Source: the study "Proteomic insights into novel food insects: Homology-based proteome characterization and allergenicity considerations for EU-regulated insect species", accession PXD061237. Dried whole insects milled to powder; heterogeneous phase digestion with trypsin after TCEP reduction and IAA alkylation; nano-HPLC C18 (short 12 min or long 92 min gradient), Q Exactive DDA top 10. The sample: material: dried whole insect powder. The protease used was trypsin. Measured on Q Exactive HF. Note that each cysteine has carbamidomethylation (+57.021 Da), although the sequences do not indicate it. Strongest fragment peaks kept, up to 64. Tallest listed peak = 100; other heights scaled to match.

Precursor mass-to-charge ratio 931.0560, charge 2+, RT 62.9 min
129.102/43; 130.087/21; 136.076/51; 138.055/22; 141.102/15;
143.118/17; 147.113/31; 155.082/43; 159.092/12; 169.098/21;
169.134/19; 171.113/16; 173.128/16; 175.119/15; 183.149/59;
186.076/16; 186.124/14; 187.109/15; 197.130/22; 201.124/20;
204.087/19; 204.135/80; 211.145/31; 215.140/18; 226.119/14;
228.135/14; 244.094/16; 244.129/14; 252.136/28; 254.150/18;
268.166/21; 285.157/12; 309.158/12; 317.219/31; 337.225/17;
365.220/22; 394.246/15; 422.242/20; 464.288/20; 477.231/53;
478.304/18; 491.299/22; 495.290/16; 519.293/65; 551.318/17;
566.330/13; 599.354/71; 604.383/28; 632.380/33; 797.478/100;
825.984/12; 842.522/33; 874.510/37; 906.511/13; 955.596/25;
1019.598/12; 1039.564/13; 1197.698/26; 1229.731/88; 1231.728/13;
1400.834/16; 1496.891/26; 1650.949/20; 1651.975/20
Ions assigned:
y1-H2O	129.10
y1-NH3	130.09
internal GL-CO	143.12
y1	147.11
internal PG	155.08
internal GL	171.11
internal LS-CO	173.13
a2	183.15
y2-H2O	186.12
y2-NH3	187.11
internal LS	201.12
y2	204.14
b2	211.15
internal PGP	252.14
b3	268.17
internal LGN	285.16
internal GPPG	309.16
y3	317.22
a4	337.23
b4	365.22
y4	464.29
internal PGLPI	478.30
a6	491.30
internal PILGN	495.29
b6	519.29
y5	551.32
internal PILGNA	566.33
a7	604.38
b7	632.38
y16^2	797.48
y17^2	825.98
b9	842.52
y18^2	874.51
y9	906.51
b10	955.60
y10	1019.60
b13	1197.70
y12	1229.73
y15	1496.89
y17	1650.95
Proposed sequence: IPGPPGLPILGNALSFIGK (0.99)
Chemical formula: C89H145N21O22 | Calculated monoisotopic mass: 1860.0873 Da | Matched intensity: 69% | Protein match: Cytochrome P450 CYP4G102 (A0A1B1W254)